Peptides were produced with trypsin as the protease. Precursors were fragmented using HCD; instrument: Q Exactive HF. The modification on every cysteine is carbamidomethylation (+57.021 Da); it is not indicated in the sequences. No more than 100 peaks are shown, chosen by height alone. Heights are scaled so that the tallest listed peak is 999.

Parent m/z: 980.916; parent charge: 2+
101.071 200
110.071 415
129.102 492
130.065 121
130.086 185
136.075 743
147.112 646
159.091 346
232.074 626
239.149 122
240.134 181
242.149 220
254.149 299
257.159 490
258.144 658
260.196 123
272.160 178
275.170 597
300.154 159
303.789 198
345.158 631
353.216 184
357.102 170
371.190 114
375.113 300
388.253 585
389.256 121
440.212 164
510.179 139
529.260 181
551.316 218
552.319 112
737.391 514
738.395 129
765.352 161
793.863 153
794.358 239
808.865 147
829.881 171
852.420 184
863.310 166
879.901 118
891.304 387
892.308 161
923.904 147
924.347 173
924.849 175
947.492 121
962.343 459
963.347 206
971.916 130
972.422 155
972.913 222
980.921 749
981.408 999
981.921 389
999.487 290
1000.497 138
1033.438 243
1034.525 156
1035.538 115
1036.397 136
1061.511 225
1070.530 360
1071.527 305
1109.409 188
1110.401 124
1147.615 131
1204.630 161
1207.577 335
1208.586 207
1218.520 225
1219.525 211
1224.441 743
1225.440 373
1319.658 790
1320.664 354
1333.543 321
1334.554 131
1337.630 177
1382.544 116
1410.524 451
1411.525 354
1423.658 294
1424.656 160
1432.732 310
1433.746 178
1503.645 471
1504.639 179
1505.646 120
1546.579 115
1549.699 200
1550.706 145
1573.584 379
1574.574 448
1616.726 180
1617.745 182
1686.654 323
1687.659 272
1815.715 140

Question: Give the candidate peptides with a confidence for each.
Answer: DGSDYSEHAFDWYLQK
Certainty: 0.99

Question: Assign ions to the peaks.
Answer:
- y1 +K, 147.112
- y2 +Q, 275.170
- y3 +L, 388.253
- y4 +Y, 551.316
- y5 +W, 737.391
- y6 +D, 852.420
- y7 +F, 999.487
- y8 +A, 1070.530
- y9 +H, 1207.577
- y11 +SE, 1423.658
- y12²⁺ +Y, 793.863
- b4, 375.113
- b8, 891.304
- b9 +A, 962.343
- b10 +F, 1109.409
- b11 +D, 1224.441
- b12 +W, 1410.524
- b13 +Y, 1573.584
- b14 +L, 1686.654
- y1-H2O, 129.102
- y1-NH3, 130.086
- y2-H2O, 257.159
- y2-NH3, 258.144
- b4-H2O, 357.102
- a8, 863.310
- p-H2O²⁺, 971.916
- p²⁺, 980.921
- int(LQ), 242.149
- imm(Q), 101.071
- imm(H), 110.071
- imm(Y), 136.075
- imm(W), 159.091
- y3 13C, 389.256
- y4 13C, 552.319
- y5 13C, 738.395
- y12²⁺ 13C, 794.358
- b8 13C, 892.308
- b9 13C, 963.347
- p-H2O²⁺ 13C, 972.422
- y7 13C, 1000.497
- y8 13C, 1071.527
- y9 13C, 1208.586
- b11 13C, 1225.440
- b12 13C, 1411.525
- y11 13C, 1424.656
- b14 13C, 1687.659

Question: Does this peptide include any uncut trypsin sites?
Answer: None were missed.

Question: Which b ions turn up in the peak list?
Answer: b4, b8, b9, b10, b11, b12, b13 and b14.

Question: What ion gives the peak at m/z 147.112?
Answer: The peak at m/z 147.112 belongs to y1, i.e. the last residue (K), charge 1+.

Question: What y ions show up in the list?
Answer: y1, y2, y3, y4, y5, y6, y7, y8, y9, y11 and y12.